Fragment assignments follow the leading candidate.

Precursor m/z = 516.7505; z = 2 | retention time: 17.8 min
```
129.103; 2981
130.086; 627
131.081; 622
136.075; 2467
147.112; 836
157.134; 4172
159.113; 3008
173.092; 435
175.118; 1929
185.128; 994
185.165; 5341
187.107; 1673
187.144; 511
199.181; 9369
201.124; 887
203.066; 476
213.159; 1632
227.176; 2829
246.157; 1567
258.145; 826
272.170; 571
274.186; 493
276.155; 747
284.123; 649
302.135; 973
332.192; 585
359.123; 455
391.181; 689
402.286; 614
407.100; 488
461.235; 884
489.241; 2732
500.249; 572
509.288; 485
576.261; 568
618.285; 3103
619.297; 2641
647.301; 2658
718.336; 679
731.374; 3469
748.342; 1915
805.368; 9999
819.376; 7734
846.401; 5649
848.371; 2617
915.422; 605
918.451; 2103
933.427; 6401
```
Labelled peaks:
mz,ion
159.113,a2
175.118,y1
187.107,b2
246.157,y2
284.123,b3-H2O
302.135,b3
489.241,y4
618.285,y5
731.374,y6
846.401,y7
915.422,y8-H2O
933.427,y8
Suggested sequence: VSDLENEAR (very strong)
Molecular formula: C41H69N13O18; Matched intensity: 30%; Residues the ladder does not order: N6-E7
Looks chimeric with: LLSAADENAK (2+), giving y1 147.112, b2 227.176, y3 332.192, y4 461.235, y5 576.261, y6 647.301, y7 718.336, y8 805.368, y9 918.451

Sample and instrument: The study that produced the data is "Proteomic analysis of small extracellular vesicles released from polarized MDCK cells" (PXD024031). This sample is of Canis lupus familiaris origin. The study asks whether polarized epithelial cells release distinct types of small extracellular vesicles from their apical and basolateral sides. Small extracellular vesicles were isolated from the conditioned media of polarized MDCK cells grown on culture inserts and analysed by shotgun proteomics. Sample details: strain: MDCK; material: small extracellular vesicles (100,000 g pellet) from conditioned medium; medium: culture medium without fetal bovine serum. The peptides come from proteins digested with trypsin. Which instrument? Q Exactive.